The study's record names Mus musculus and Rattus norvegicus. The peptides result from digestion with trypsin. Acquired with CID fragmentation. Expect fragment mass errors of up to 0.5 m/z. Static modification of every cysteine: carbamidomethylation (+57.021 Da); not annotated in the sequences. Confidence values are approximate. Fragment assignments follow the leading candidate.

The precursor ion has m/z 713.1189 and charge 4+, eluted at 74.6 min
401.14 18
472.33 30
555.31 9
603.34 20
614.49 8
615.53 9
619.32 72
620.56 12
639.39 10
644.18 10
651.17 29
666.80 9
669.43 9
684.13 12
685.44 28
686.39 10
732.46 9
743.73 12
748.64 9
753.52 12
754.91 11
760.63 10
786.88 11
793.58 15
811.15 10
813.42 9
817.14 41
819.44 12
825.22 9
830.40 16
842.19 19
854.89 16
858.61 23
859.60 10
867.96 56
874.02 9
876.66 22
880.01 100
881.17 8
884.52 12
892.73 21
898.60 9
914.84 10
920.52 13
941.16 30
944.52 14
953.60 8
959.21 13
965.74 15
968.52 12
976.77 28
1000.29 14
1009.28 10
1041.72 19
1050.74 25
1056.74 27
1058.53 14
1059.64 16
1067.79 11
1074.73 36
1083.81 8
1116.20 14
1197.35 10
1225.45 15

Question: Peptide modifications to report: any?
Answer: Yes. What should be reported: oxidation on M21.

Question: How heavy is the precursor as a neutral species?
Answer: 2848.446 Da, found by subtracting 1.00728 from the m/z and multiplying the difference by 4.

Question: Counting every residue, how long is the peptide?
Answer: 25 residues in total.

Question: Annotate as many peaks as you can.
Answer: {"y3 +LIR": 401.14, "y4 +A": 472.33, "y5 +M(+15.99)": 619.32, "y6 +L": 732.46, "y8 +ST": 920.52, "y13++": 753.52, "y15++ +DM": 876.66, "y16++ +E": 941.16, "y17++ +A": 976.77, "y19++ +PV": 1074.73, "y21++ +NM": 1197.35, "y23+++ +LM": 880.01, "b8": 898.60, "b16++": 914.84, "b17++ +T": 965.74, "b18++ +S": 1009.28, "b19++ +T": 1059.64, "b20++ +L": 1116.20}

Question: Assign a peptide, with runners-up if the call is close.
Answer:
1) LVLMNMPVAEDMTVHFTSTLM(+15.99)ALIR (near certain, 99%)

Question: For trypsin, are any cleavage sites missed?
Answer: Zero.

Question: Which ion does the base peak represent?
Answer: m/z 880.01 is y23+++: the last 23 residues (LMNMPVAEDMTVHFTSTLMALIR), charge 3+.